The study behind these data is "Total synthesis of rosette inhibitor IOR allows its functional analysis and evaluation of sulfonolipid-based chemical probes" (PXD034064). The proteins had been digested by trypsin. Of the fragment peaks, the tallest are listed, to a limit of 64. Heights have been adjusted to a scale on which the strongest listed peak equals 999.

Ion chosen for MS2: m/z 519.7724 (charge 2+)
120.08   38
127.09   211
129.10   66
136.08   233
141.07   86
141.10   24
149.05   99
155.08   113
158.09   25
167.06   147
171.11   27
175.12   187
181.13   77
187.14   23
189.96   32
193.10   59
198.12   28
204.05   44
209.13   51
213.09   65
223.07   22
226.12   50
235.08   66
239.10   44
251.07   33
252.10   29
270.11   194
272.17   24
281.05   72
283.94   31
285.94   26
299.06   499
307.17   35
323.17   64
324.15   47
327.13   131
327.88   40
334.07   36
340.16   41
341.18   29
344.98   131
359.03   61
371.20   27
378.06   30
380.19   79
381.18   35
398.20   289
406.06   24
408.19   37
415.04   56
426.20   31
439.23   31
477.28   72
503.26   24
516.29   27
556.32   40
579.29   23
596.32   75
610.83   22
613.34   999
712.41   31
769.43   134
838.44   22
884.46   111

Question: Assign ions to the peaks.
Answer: 613.34 y5; 398.20 a5; 127.09 a2; 270.11 b3; 175.12 y1; 769.43 y7; 327.13 b4; 155.08 b2; 884.46 y8; 596.32 y5-NH3; 213.09 int(PD); 226.12 int(PQ); 340.16 int(PQN); 408.19 b5-H2O; 307.17 y5++; 439.23 int(VPQN); 712.41 y6; 426.20 b5; 252.10 b3-H2O; 198.12 int(PQ-CO); 371.20 y3-NH3; 516.29 y4; 158.09 y1-NH3

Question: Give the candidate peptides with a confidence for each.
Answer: GPDGVPQNVR
Match probability: 99%

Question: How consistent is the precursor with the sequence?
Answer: The calculated m/z is 519.7700, so the error is +4.7 ppm.

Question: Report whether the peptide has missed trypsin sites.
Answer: No missed sites.

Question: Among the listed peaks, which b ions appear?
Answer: b2, b3, b4 and b5.